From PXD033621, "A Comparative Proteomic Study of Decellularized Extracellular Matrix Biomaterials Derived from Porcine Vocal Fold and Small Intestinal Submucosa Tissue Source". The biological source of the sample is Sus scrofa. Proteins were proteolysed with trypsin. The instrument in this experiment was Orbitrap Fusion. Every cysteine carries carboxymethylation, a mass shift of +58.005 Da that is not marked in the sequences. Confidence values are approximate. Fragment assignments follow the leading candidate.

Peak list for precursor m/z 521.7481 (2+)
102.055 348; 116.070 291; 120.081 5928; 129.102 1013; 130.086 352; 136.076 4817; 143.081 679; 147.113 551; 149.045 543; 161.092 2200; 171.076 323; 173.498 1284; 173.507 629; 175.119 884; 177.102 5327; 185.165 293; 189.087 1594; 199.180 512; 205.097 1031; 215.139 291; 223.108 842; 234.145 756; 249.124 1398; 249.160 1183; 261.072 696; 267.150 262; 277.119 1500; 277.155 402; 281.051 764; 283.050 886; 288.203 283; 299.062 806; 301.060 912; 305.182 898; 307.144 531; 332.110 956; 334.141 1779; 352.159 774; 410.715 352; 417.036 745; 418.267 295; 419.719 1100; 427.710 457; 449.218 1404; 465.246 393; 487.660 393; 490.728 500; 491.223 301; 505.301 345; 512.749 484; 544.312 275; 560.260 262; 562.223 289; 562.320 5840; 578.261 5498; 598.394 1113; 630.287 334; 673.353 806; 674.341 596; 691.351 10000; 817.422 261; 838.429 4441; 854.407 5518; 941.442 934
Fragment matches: 175.119 = y1 | 288.203 = y2 | 449.218 = y3 | 578.261 = y4 | 691.351 = y5 | 854.407 = y6 | 427.710 = y6²⁺ | 941.442 = y7 | 189.087 = b2 | 171.076 = b2-H2O | 334.141 = b3-H2O | 161.092 = a2 | 512.749 = precursor-H2O²⁺ | 249.160 = internal YL-CO | 277.155 = internal YL | 102.055 = immonium E | 136.076 = immonium Y
Interpretation: TSYLECIR (prob. 99%)
Mods: only the fixed ones
Molecular formula: C44H71N11O16S
Calculated monoisotopic mass: 1041.4801 Da
Matched intensity: 44%
Cleavages seen: 7 of 7
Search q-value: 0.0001
Precursor neutral mass: 1041.482 Da